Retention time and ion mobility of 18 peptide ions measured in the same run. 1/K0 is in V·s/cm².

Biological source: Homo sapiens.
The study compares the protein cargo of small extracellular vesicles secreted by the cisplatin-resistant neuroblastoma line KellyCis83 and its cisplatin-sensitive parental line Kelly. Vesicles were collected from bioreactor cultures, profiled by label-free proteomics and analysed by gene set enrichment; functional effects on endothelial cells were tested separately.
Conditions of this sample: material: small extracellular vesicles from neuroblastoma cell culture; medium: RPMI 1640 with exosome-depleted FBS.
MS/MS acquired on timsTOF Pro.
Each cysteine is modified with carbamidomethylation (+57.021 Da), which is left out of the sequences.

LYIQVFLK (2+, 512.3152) RT 43.4 min; 1/K0 = 0.863
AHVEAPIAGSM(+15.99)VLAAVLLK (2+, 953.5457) RT 47.2 min; 1/K0 = 1.195
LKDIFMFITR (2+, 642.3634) RT 42.7 min; 1/K0 = 0.957
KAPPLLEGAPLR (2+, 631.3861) RT 26.4 min; 1/K0 = 0.935
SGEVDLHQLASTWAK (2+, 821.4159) RT 35.7 min; 1/K0 = 1.088
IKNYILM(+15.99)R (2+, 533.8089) RT 17.6 min; 1/K0 = 0.874
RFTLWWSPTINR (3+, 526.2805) RT 42.2 min; 1/K0 = 0.811
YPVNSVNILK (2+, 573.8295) RT 29.9 min; 1/K0 = 0.897
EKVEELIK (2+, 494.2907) RT 16.5 min; 1/K0 = 0.820
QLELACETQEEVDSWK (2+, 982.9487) RT 38.5 min; 1/K0 = 1.157
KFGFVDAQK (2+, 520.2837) RT 17.5 min; 1/K0 = 0.847
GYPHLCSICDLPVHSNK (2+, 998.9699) RT 27.1 min; 1/K0 = 1.197
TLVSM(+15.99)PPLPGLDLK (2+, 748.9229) RT 43.1 min; 1/K0 = 1.011
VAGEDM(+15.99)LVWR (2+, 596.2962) RT 28.6 min; 1/K0 = 0.904
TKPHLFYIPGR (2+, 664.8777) RT 23.2 min; 1/K0 = 0.973
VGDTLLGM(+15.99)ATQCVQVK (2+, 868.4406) RT 33.9 min; 1/K0 = 1.100
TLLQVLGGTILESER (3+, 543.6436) RT 53.5 min; 1/K0 = 0.871
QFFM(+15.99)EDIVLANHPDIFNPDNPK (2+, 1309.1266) RT 45.2 min; 1/K0 = 1.371